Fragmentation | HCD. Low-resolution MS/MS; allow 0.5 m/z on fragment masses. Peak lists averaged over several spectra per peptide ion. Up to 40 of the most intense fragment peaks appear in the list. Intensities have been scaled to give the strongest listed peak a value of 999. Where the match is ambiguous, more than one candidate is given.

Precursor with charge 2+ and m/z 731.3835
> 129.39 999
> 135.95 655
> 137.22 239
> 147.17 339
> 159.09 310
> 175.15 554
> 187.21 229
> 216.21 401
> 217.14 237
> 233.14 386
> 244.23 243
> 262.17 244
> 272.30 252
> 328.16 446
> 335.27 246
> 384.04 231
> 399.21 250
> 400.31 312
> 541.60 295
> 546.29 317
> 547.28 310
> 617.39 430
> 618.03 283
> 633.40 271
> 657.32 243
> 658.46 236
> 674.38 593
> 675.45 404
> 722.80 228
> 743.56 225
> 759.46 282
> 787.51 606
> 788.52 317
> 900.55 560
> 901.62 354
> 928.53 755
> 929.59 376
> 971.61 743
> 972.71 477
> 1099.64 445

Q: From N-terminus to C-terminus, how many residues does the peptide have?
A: Peptide length = 13 residues.

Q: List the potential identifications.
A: {"SAGFQALIQFHSR": "firm"}

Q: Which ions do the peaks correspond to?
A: y1 175.15, y2 262.17, y3 399.21, y4 546.29, y5 674.38, y6 787.51, y7 900.55, y8 971.61, y9 1099.64, b2 159.09, b3 216.21, y2-H2O 244.23, a4 335.27, y5-NH3 or b7-H2O 657.32, y7 iso1 901.62, y8 iso1 972.71

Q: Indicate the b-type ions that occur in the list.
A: b2 and b3.

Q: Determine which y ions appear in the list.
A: y1, y2, y3, y4, y5, y6, y7, y8 and y9.

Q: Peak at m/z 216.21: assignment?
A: m/z 216.21 corresponds to b3, i.e. the first 3 residues (SAG), charge 1+.